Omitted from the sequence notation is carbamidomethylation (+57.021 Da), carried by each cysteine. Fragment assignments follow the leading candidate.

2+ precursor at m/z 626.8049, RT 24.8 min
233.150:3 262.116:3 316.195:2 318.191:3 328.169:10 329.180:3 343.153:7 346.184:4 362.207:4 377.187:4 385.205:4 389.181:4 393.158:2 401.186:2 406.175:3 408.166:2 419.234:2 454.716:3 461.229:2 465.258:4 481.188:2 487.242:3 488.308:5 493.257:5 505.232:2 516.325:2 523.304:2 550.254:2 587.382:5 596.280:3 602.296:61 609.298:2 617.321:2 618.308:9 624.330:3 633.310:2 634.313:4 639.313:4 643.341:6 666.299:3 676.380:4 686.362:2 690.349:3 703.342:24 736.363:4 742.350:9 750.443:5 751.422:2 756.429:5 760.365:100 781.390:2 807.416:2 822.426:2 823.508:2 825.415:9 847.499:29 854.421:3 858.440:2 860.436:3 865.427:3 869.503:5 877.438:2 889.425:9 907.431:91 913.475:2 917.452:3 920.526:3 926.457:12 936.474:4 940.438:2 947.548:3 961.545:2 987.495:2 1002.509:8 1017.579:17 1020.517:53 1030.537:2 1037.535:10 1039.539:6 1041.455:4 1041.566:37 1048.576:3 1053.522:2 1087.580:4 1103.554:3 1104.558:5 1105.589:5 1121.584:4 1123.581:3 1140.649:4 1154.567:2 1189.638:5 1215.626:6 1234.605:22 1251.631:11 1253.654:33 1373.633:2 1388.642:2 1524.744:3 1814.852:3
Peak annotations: 377.19 [y3] | 505.23 [y4] | 602.30 [y5] | 703.34 [y6] | 760.37 [y7] | 907.43 [y8] | 1020.52 [y9] | 1121.58 [y10] | 346.18 [b3] | 493.26 [b4] | 742.35 [y7-18] | 889.43 [y8-18] | 1002.51 [y9-18] | 1103.55 [y10-18] | 1104.56 [y10-17] | 328.17 [b3-18] | 633.31 [b6-18] | 858.44 [b8-18] | 318.19 [a3] | 465.26 [a4] | 419.23 [internal-TLFG]
Likeliest peptide: MTLFGTPQDSR [confident]
Molecular formula: C53H85N15O18S; Theoretical neutral mass: 1251.5918 Da; Share of listed intensity explained: 49%; Cleavages seen: 8 of 10; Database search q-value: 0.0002; Stretches of unproven order: D9-R11

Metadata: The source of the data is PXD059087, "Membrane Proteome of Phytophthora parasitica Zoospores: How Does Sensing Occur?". Sample from Phytophthora nicotianae. Conditions of this sample: material: zoospore flagella membrane fraction; time: zoospore stage; medium: V8 liquid medium, then 2% water agar for 7 days, zoospores released in water; extract: membrane-enriched (Mem-PER), SDS-PAGE gel band in-gel tryptic digest. Digest: trypsin. MS/MS acquired on timsTOF Pro.